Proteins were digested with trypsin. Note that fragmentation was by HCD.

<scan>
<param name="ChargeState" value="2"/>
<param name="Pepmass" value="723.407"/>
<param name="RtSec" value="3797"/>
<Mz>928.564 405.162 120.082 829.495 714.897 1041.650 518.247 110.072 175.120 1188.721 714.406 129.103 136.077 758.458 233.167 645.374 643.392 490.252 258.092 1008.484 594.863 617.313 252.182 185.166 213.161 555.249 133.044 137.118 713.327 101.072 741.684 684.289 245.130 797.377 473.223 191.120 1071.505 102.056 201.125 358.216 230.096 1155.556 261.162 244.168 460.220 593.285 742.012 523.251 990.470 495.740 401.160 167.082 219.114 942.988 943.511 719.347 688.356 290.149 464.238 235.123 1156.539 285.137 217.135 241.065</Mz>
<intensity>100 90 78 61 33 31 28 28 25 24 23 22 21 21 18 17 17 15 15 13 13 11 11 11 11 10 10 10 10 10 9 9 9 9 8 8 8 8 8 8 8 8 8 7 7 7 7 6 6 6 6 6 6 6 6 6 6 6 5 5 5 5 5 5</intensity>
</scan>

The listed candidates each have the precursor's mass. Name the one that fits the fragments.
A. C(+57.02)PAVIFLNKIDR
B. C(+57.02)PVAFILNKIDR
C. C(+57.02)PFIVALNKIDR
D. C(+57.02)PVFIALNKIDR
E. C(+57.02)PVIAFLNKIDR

Best fit: C
How many b and y ions does each candidate match? 9 for A, 9 for B, 15 for C, 11 for D and 9 for E.

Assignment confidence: very high
Fragment assignments:
m/z 120.082: imm(F)
m/z 133.044: a1
m/z 175.120: y1
m/z 185.166: int(IV-CO)
m/z 213.161: int(IV)
m/z 217.135: int(PF-CO)
m/z 230.096: a2
m/z 233.167: int(FI-CO)
m/z 245.130: int(PF)
m/z 258.092: b2
m/z 261.162: int(FI)
m/z 290.149: y2
m/z 358.216: int(PFI)
m/z 405.162: b3
m/z 490.252: a4
m/z 518.247: b4
m/z 594.863: y10 2+
m/z 617.313: b5
m/z 643.392: y11 2+
m/z 645.374: y5
m/z 688.356: b6
m/z 714.406: precursor-H2O 2+
m/z 714.897: precursor-NH3 2+
m/z 758.458: y6
m/z 829.495: y7
m/z 928.564: y8
m/z 1041.650: y9
m/z 1188.721: y10